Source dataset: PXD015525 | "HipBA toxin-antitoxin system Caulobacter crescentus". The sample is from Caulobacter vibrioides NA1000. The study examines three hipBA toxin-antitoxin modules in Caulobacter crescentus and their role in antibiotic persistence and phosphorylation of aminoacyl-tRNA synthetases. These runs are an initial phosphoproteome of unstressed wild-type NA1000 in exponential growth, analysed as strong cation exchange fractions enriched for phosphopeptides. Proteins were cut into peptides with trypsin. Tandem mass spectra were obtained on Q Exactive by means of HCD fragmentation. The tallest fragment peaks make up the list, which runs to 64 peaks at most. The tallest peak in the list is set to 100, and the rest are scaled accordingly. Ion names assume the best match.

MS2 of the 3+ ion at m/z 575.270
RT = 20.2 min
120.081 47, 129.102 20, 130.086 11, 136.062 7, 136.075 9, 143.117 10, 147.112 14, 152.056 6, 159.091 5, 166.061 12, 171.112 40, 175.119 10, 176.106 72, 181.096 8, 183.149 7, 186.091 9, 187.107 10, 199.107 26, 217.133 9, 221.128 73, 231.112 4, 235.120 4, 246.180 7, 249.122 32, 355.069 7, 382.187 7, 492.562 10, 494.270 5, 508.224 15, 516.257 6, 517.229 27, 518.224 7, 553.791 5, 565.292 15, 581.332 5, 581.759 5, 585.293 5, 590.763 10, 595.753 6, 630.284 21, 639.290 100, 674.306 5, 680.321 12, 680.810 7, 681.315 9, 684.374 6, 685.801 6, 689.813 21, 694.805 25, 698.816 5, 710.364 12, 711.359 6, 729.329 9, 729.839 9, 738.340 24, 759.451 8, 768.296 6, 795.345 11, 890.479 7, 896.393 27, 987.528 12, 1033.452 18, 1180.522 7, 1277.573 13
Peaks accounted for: 147.112: y_1 | 565.292: y_4 | 680.321: y_5 | 795.345: y_6 | 896.393: y_7 | 1033.452: y_8 | 517.229: y_8++ | 1180.522: y_9 | 590.763: y_9++ | 1277.573: y_10 | 639.290: y_10++ | 689.813: y_11++ | 738.340: y_12++ | 492.562: y_12+++ | 249.122: b_2 | 129.102: y_1-H2O | 130.086: y_1-NH3 | 508.224: y_8-H2O++ | 581.759: y_9-H2O++ | 630.284: y_10-H2O++ | 680.810: y_11-H2O++ | 729.329: y_12-H2O++ | 231.112: b_2-H2O | 221.128: a_2 | 171.112: internal TP-CO | 181.096: internal TP-H2O | 199.107: internal TP | 382.187: internal PFH | 120.081: imm(F) | 681.315: y_11-H2O++ isotope
Top hit: FTPTPFHTDDMMRK - near certain
Molecular formula: C76H114N20O22S2
Calculated monoisotopic mass: 1722.7858 Da
Explained intensity: 66%
Protein's organism: Caulobacter vibrioides
Precursor neutral mass: 1722.788 Da